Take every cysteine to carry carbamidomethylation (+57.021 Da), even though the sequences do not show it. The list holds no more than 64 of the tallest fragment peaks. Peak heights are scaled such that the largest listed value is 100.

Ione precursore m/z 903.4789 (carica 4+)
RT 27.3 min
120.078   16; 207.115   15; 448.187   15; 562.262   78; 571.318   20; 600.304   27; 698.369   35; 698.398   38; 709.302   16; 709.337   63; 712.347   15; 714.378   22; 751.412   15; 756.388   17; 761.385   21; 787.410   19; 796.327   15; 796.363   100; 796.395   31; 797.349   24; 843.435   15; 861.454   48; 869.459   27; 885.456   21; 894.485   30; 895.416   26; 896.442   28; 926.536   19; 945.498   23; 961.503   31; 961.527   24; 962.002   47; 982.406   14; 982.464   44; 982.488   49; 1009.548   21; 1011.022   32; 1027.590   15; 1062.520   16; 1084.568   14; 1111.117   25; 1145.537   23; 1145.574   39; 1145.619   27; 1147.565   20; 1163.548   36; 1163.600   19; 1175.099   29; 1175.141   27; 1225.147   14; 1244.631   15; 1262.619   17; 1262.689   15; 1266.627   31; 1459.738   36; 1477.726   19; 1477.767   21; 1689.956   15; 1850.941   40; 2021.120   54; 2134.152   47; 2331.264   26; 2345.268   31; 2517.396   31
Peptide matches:
1. (pyro)-QYKPVVYSNTVQSLVAILRAMGNLSVSFGNSER (0.90)
Formula: C160H256N44O49S
Theoretical neutral mass: 3609.8614 Da
Error: +7.0 ppm
Explained intensity: 50%
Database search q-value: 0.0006
Organism: Strongyloides stercoralis
Fragment annotation: Imm-F 120.078 | y5 562.262 | b6 698.398 | y6 709.337 | b14-NH3(2+) 787.410 | y7 796.363 | b7-H2O 843.435 | b7 861.454 | y8 895.416 | y18(2+) 961.503 | y18(2+) 13C 962.002 | y9 982.464 | y19(2+) 1011.022 | b9 1062.520 | b10-H2O 1145.574 | y22(2+) 1175.141 | b11-H2O 1244.631 | b11 1262.619 | y12 1266.627 | b13-H2O 1459.738 | b13 1477.726 | y17 1850.941 | y20 2134.152 | y22-H2O 2331.264 | b21 2345.268

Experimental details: Sample origin: Strongyloides stercoralis. The sample: material: infective third-stage larvae (iL3); time: 3 days agar plate culture; extract: RapiGest SF in TEAB lysate, tryptic digest. The peptides come from proteins digested with trypsin. The peptides were measured on TripleTOF 5600.